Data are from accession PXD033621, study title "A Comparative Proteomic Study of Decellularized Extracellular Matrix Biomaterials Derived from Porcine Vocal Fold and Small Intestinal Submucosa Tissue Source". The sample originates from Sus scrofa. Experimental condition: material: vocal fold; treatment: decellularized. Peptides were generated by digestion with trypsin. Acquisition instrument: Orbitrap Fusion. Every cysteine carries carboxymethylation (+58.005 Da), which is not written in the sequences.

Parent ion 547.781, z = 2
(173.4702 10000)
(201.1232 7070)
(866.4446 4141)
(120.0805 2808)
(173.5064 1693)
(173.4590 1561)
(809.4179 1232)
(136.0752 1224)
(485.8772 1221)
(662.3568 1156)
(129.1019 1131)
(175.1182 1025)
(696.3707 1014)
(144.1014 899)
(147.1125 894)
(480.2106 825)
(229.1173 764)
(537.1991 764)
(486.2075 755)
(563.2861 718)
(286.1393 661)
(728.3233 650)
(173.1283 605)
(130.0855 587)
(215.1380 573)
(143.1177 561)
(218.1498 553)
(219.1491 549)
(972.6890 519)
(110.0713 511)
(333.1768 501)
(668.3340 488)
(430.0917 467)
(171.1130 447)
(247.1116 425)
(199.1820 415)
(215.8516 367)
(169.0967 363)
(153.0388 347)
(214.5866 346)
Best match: DIGFVMVDAK
Conf.: 0.99
Calculated mass: 1093.5478 Da; Share of listed intensity explained: 46%; Cleavages seen: 7 of 9; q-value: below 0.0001
Interpreted peaks: 120.0805: Imm-F; 129.1019: y1-H2O; 130.0855: y1-NH3; 143.1177: internal IG-CO; 147.1125: y1; 171.1130: internal IG; 201.1232: a2; 218.1498: y2; 229.1173: b2; 286.1393: b3; 333.1768: y3; 563.2861: y5; 662.3568: y6; 809.4179: y7; 866.4446: y8